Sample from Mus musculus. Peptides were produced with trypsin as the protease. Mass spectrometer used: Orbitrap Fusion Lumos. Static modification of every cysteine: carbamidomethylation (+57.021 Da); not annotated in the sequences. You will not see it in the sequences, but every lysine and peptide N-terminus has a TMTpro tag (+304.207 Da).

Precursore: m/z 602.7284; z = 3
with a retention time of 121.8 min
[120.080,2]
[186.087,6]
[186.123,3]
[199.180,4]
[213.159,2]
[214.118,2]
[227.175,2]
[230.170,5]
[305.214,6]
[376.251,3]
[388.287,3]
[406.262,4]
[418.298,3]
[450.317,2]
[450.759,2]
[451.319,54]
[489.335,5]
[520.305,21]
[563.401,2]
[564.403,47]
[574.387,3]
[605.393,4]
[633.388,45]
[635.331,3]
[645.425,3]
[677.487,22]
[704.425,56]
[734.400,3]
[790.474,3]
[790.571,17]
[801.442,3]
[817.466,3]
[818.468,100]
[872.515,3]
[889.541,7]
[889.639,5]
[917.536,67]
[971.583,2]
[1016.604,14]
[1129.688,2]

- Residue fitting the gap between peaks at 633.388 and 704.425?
  Spacing 71.037 -> alanine (A), residue mass 71.037.

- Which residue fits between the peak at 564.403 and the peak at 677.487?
  The interval measures 113.084 and matches leucine or isoleucine (L/I), residue mass 113.084.

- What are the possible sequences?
  - TNLANVVLLLK (99%)

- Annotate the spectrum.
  {"int. AN": 186.087, "int. NV-CO": 186.123, "int. LL-CO": 199.180, "int. VL": 213.159, "int. NV": 214.118, "int. LL": 227.175, "whole tag": 305.214, "b1": 406.262, "y1": 451.319, "b2": 520.305, "y2": 564.403, "a3": 605.393, "b3": 633.388, "y3": 677.487, "b4": 704.425, "a5": 790.474, "y4": 790.571, "b5-NH3": 801.442, "b5": 818.468, "a6": 889.541, "y5": 889.639, "b6": 917.536, "b7": 1016.604, "b8": 1129.688}

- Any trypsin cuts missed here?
  None were missed.

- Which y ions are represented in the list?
  y1, y2, y3, y4 and y5.

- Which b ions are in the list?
  b1, b2, b3, b4, b5, b6, b7 and b8.